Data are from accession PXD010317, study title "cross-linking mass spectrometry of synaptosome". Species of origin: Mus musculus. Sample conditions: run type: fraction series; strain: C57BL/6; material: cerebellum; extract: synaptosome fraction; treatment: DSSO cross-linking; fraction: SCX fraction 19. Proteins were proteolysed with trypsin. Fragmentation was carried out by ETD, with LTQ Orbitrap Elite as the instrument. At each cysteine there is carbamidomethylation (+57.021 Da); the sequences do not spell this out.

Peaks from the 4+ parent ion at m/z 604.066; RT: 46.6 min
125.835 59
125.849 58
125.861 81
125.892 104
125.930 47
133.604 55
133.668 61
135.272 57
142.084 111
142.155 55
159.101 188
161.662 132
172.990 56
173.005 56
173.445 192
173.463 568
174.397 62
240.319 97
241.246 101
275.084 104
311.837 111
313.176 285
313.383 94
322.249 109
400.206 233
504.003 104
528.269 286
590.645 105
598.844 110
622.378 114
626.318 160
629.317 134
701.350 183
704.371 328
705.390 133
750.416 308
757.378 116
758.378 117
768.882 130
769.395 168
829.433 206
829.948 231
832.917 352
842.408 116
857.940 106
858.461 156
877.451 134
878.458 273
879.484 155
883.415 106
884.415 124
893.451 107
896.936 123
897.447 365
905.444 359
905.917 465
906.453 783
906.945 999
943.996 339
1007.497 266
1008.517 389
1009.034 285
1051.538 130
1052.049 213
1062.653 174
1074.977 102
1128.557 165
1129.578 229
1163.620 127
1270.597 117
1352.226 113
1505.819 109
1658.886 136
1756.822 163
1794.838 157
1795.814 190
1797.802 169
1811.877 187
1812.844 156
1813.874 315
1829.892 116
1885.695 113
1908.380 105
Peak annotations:
159.101  z1 +R
313.176  z3 +GP
400.206  z4 +S
528.269  z5 +Q
629.317  z6 +T
757.378  z8 +GA
626.318  z13^2
704.371  z14^2 +R
768.882  z15^2 +E
832.917  z16^2 +Q
897.447  z17^2 +E
750.416  c7
878.458  c8 +Q
1007.497  c9 +E
1163.620  c10 +R
829.433  c15^2
857.940  c16^2 +G
943.996  c18^2 +AT
1051.538  c20^2 +QS
701.350  c20^3
1128.557  c22^2 +GP
758.378  z8+H
Suggested sequence: (pyro)-QPLGKPEQERSPRGPGATQSGPR - 99%
Modifications: cyclisation to pyroglutamate on the N-terminus | Chemical formula: C101H165N35O34 | Monoisotopic mass: 2412.2258 Da | Bond coverage: 12 of 22 | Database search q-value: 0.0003 | Stretches of unproven order: Q1-P6, S11-P15, G21-P22